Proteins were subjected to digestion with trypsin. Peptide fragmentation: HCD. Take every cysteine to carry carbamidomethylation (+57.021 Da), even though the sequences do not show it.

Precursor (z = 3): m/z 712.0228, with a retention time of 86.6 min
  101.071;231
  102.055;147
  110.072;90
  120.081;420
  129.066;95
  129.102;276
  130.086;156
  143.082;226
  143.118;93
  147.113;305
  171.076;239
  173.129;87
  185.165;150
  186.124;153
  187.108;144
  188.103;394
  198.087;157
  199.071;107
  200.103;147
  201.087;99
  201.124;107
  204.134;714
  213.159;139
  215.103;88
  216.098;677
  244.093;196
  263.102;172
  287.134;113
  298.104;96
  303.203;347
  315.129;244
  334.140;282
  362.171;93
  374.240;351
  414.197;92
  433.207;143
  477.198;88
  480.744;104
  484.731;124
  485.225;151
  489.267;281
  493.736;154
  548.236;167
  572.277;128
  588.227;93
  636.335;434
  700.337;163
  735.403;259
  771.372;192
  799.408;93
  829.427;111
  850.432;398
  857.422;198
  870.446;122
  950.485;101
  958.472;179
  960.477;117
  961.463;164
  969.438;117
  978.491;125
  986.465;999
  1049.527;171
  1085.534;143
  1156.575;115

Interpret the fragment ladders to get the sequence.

The 3+ precursor ion, m/z 712.0228, has neutral mass 2133.047 Da.

From a start of water plus a proton (19.018), the y ions read from the C-terminal end:
y1 147.113: +128.095 = K
y2 204.134: +57.021 = G
y3 303.203: +99.069 = V
y4 374.240: +71.037 = A
y5 489.267: +115.027 = D
y6 636.335: +147.068 = F
y7 735.403: +99.068 = V
y8 850.432: +115.029 = D
y9 978.491: +128.059 = Q
y10 1049.527: +71.036 = A
Last y ion to MH+: 1084.53 = an open gap

b-ion series, N-terminus onward, starting at 1.007 (a proton):
b2 216.098: +215.091 = a gap that fits N + T, or Q + S (order open)
b3 287.134: +71.036 = A
b? 857.422: +570.288 = an open gap
b? 986.465: +129.043 = E
b? 1085.534: +99.069 = V
b? 1156.575: +71.041 = A

Partial sequence: [215.091 Da]A[570.288 Da]EVAQDVFDAVGK.

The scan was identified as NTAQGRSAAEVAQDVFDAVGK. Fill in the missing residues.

- NT: calculated 215.091, observed 215.091
- QGRSAA: calculated 570.287, observed 570.288
The peptide's calculated mass is 2133.045 Da.

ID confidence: almost certain, 99%
Identified fragments: 147.113: y1; 204.134: y2; 303.203: y3; 374.240: y4; 489.267: y5; 636.335: y6; 735.403: y7; 850.432: y8; 978.491: y9; 1049.527: y10; 216.098: b2; 287.134: b3; 857.422: b9; 986.465: b10; 493.736: b10^2; 1085.534: b11; 1156.575: b12; 700.337: b14^2; 129.102: y1-H2O; 130.086: y1-NH3; 186.124: y2-H2O; 187.108: y2-NH3; 960.477: y9-H2O; 961.463: y9-NH3; 480.744: y9-H2O^2; 198.087: b2-H2O; 199.071: b2-NH3; 969.438: b10-NH3; 484.731: b10-H2O^2; 485.225: b10-NH3^2; 188.103: a2; 829.427: a9; 958.472: a10; 143.082: internal-AA; 200.103: internal-AQ; 201.087: internal-AE; 215.103: internal-DV; 244.093: internal-QD; 263.102: internal-FD; 315.129: internal-AQD; 334.140: internal-FDA; 362.171: internal-DVF; 414.197: internal-VAQD; 433.207: internal-VFDA; 477.198: internal-DVFD; 101.071: immonium Q; 102.055: immonium E; 120.081: immonium F